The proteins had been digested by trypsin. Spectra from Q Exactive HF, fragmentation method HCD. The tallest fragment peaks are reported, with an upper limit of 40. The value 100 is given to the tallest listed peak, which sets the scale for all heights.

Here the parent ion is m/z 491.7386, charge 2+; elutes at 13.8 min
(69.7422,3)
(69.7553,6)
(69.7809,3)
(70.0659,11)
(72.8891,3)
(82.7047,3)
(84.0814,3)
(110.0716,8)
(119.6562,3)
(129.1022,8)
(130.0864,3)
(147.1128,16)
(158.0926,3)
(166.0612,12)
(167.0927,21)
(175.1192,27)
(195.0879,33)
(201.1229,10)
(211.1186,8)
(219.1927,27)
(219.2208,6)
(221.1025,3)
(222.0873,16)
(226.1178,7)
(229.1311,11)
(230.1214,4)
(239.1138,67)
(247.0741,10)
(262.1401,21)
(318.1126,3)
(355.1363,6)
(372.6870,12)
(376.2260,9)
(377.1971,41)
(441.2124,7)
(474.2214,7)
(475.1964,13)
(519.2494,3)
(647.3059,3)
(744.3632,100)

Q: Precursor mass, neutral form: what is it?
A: With 1.00728 as the proton mass, (m/z − 1.00728) × 2 = 981.463 Da.

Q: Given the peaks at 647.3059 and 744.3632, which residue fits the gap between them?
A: The distance between the peaks is 97.0573, which fits the residue mass of proline (P), 97.0528.

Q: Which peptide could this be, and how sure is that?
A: THPQQESR
Confidence: secure
Other candidates: none found

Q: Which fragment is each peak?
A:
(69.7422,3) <n/a>
(69.7553,6) <n/a>
(69.7809,3) <n/a>
(70.0659,11) <Imm-P>
(72.8891,3) <n/a>
(82.7047,3) <n/a>
(84.0814,3) <n/a>
(110.0716,8) <Imm-H>
(119.6562,3) <n/a>
(129.1022,8) <n/a>
(130.0864,3) <n/a>
(147.1128,16) <n/a>
(158.0926,3) <y(1)-NH3>
(166.0612,12) <n/a>
(167.0927,21) <n/a>
(175.1192,27) <y(1)>
(195.0879,33) <n/a>
(201.1229,10) <n/a>
(211.1186,8) <a(2)>
(219.1927,27) <n/a>
(219.2208,6) <n/a>
(221.1025,3) <b(2)-H2O>
(222.0873,16) <n/a>
(226.1178,7) <internal-PQ>
(229.1311,11) <n/a>
(230.1214,4) <n/a>
(239.1138,67) <b(2)>
(247.0741,10) <n/a>
(262.1401,21) <n/a>
(318.1126,3) <n/a>
(355.1363,6) <n/a>
(372.6870,12) <y(6)(2+)>
(376.2260,9) <n/a>
(377.1971,41) <n/a>
(441.2124,7) <y(7)(2+)>
(474.2214,7) <n/a>
(475.1964,13) <n/a>
(519.2494,3) <y(4)>
(647.3059,3) <y(5)>
(744.3632,100) <y(6)>

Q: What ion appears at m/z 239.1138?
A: The ion b(2) accounts for m/z 239.1138: the first 2 residues (TH), charge 1+.

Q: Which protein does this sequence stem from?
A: RE46687p (Cpr65Ec, Q5U197), residues 114 to 121.